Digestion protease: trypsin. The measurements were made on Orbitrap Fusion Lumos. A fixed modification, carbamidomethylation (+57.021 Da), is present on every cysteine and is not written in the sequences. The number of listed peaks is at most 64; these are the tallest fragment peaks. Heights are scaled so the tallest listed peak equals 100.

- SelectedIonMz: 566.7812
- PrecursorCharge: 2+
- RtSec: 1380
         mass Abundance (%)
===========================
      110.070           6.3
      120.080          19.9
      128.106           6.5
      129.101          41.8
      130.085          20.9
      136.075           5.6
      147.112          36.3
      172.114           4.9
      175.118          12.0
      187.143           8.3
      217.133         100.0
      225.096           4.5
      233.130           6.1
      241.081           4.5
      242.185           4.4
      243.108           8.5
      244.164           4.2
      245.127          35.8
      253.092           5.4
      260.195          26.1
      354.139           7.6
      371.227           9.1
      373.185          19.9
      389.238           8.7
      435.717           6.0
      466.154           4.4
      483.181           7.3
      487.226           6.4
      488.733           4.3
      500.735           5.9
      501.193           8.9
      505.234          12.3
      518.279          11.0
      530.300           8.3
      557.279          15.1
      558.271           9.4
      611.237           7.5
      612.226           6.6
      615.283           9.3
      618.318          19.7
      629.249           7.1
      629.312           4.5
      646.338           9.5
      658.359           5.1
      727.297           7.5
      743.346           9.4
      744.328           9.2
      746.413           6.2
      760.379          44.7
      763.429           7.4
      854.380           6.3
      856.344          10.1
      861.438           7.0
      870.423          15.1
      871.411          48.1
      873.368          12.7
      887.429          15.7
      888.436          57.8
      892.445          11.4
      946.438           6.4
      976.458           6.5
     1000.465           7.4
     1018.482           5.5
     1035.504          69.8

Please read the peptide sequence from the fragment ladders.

The precursor appears at m/z 566.7812 with charge 2+; its neutral mass is 1131.548 Da.

Take water plus a proton (19.018) as the start and read the y series from the C-terminus:
y1 147.112: +128.094 = K
y2 260.195: +113.083 = L/I
y3 389.238: +129.043 = E
y4 518.279: +129.041 = E
y5 646.338: +128.059 = Q
y6 760.379: +114.041 = N
y7 888.436: +128.057 = Q
y8 1035.504: +147.068 = F
Step from the last y ion to MH+: 97.05 = P

b series from the N-terminal end, starting value H+ (1.007):
b2 245.127: +244.120 = a gap that fits F + P, or L/I + M (order open)
b3 373.185: +128.058 = Q
b4 487.226: +114.041 = N
b5 615.283: +128.057 = Q
b6 744.328: +129.045 = E
b7 873.368: +129.040 = E
Last b -> MH+ - H2O (whole peptide): 241.18 = a gap that fits K + L/I (order open)

For the matched peptide, PFQNQEEIK, the calculated mass is 1131.556 Da. The mass differences alone cannot distinguish L from I.

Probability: 99%
Matched peaks: 217.133 a(2), 1035.504 y(8), 888.436 y(7), 871.411 y(7)-17, 760.379 y(6), 129.101 y(1)-18, 147.112 y(1), 245.127 b(2), 260.195 y(2), 130.085 y(1)-17, 373.185 b(3), 120.080 imm F, 870.423 y(7)-18, 873.368 b(7), 518.279 y(4), 856.344 b(7)-17, 646.338 y(5), 743.346 y(6)-17, 558.271 precursor-17^2, 615.283 b(5), 744.328 b(6), 371.227 y(3)-18, 501.193 internal NQEE, 389.238 y(3), 243.108 internal QN, 727.297 b(6)-17, 487.226 b(4), 435.717 y(7)-18^2, 1018.482 y(8)-17, 629.312 y(5)-17, 242.185 y(2)-18